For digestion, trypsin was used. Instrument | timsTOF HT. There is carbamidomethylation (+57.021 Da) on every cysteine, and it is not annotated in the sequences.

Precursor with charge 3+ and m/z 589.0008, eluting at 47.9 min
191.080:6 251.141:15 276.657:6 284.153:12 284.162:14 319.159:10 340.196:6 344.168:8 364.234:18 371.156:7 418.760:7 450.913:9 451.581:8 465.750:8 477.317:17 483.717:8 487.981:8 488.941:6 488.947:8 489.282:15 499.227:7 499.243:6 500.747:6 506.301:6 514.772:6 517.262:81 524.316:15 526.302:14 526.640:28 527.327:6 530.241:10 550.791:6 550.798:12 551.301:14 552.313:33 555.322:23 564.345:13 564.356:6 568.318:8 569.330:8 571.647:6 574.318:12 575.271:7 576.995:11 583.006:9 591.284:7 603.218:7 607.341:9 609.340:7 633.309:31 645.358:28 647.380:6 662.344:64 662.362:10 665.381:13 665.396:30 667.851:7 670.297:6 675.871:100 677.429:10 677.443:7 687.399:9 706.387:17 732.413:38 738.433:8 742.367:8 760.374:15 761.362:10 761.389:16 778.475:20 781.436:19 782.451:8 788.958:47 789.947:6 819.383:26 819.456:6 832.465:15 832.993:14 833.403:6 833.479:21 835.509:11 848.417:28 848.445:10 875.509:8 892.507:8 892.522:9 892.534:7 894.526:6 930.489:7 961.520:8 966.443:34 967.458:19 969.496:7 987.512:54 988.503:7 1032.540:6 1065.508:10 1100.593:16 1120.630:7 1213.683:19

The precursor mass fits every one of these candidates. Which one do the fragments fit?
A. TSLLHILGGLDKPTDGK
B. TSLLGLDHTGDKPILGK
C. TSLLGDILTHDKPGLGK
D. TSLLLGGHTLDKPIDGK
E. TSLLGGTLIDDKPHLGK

Best fit: A
Match counts for b and y ions: 23 for A, 5 for B, 6 for C, 6 for D and 6 for E.

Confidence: very high, 99%
Marked peaks:
- b5^2, 276.657
- b3-H2O, 284.162
- y3, 319.159
- internal LLH, 364.234
- internal PTDG, 371.156
- y9^2, 465.750
- internal LLHI, 477.317
- y5-H2O, 499.243
- y5, 517.262
- a5, 524.316
- y15^3, 526.302
- y11^2, 550.798
- y11^2 M+1, 551.301
- b5, 552.313
- p-H2O^3, 583.006
- y12^2, 607.341
- y6, 645.358
- b6-H2O, 647.380
- b6, 665.396
- y13^2, 675.871
- y14^2, 732.413
- y7-H2O, 742.367
- y7, 760.374
- b7, 778.475
- b15^2, 781.436
- y15^2, 788.958
- y16^2, 832.465
- b8, 835.509
- b9, 892.522
- y9, 930.489
- y10-H2O, 969.496
- y10, 987.512
- y11, 1100.593
- b11, 1120.630
- y12, 1213.683